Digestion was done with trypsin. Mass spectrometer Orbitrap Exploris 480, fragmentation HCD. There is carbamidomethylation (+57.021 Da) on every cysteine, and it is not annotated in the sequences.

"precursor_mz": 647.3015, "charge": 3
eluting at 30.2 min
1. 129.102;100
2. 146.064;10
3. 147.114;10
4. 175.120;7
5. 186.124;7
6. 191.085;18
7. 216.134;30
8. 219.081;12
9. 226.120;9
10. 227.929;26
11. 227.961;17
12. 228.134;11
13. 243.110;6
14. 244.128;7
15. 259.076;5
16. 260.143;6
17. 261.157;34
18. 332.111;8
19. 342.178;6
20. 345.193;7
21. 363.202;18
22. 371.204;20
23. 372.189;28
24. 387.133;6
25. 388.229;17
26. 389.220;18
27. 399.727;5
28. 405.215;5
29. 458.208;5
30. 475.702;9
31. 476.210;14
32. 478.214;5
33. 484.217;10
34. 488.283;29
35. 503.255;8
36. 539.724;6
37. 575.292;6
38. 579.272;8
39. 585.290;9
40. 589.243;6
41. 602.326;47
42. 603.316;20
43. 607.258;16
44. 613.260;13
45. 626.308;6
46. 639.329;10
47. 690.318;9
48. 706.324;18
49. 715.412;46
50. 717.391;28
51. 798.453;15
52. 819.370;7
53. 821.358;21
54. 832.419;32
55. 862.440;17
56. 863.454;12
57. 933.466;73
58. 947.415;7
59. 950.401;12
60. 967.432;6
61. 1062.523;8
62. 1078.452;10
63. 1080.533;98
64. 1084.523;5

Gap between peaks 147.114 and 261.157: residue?
Gap of 114.043 observed, consistent with residue mass 114.043 for asparagine (N).

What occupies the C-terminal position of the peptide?
Lysine, K.

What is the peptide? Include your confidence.
MSMKEVDEQM(+15.99)LNVQNK
Probability: 0.99
Close rivals: none

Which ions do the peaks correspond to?
147.11 y1
261.16 y2
389.22 y3
488.28 y4
602.33 y5
715.41 y6
862.44 y7
219.08 b2
478.21 b4
607.26 b5
706.32 b6
821.36 b7
950.40 b8
475.70 b8(2+)
1078.45 b9
539.72 b9(2+)
613.26 b10(2+)
129.10 y1-18
244.13 y2-17
371.20 y3-18
372.19 y3-17
585.29 y5-17
798.45 y7-64
332.11 b3-18
589.24 b5-18
191.09 a2
342.18 NVQ internal